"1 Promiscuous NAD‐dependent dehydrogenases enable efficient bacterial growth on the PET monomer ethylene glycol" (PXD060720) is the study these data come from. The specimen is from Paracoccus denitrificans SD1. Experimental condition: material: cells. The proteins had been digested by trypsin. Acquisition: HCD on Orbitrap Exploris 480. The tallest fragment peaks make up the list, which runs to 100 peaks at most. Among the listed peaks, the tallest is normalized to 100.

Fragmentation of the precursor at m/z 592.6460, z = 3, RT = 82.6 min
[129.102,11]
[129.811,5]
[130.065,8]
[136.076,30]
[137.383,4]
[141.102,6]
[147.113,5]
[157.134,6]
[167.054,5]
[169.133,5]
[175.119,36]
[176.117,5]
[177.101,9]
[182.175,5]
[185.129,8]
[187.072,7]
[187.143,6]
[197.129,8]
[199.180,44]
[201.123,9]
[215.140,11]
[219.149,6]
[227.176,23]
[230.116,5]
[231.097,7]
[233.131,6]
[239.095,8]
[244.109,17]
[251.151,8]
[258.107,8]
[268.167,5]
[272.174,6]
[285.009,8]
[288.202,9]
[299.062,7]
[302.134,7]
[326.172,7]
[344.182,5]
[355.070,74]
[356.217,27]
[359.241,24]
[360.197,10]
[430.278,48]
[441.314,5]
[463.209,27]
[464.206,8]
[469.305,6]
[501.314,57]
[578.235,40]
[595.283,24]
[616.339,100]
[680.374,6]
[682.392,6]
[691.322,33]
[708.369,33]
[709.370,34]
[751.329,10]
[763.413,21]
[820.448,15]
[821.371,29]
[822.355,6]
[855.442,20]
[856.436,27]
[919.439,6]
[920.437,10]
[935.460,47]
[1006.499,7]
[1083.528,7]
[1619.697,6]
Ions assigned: 616.339 y6 | 501.314 y5 | 430.278 y4 | 935.460 y9 | 199.180 a2 | 175.119 y1 | 356.217 b3 | 359.241 y3 | 595.283 y12-17^2+ | 227.176 b2 | 763.413 y7 | 215.140 internal IT | 288.202 y2 | 258.107 internal AAD | 185.129 internal AL | 197.129 internal IT-18 | 326.172 internal EIT-18 | 1006.499 y10 | 187.072 internal AD | 231.097 internal TE | 302.134 internal TEA | 469.305 b4 | 157.134 internal AL-28 | 187.143 internal IT-28 | 344.182 internal EIT
Call: LIEITEAADGFDAAALR, 99%
Monoisotopic mass: 1774.9101 Da | Explained intensity: 48% | Backbone bonds with an ion: 12 of 16 | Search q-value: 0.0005 | Organism: Paracoccus denitrificans | Neutral mass: 1774.916 Da | Order not fixed by the main ion series: T5-A7, D9-G10